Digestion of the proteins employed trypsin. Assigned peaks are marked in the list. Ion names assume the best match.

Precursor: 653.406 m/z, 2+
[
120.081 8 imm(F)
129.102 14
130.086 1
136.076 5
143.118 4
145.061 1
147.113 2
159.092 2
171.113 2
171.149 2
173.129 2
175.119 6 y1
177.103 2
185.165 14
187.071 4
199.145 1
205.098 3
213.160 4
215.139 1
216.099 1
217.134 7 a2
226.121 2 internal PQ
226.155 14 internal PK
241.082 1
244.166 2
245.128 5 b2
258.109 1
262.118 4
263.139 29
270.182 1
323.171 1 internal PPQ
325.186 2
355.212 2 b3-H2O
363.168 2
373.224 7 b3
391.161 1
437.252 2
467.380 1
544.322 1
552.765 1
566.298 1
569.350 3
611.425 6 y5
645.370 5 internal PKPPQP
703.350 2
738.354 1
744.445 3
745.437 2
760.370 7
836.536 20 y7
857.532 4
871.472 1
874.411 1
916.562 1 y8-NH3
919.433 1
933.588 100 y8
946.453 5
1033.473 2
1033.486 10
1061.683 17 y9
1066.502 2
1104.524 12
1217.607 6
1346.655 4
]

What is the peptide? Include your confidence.
FPKPPQPIILR (0.99)
Looks chimeric with: LVGSQEELASWGHEYVR, 3+, precursor 653.99. Ions: 213.160 -> b2, 270.182 -> b3, 437.252 -> y3, 566.298 -> y4, 703.350 -> y5, 760.370 -> y6, 946.453 -> y7, 1033.486 -> y8, 1104.524 -> y9, 1217.607 -> y10, 1346.655 -> y11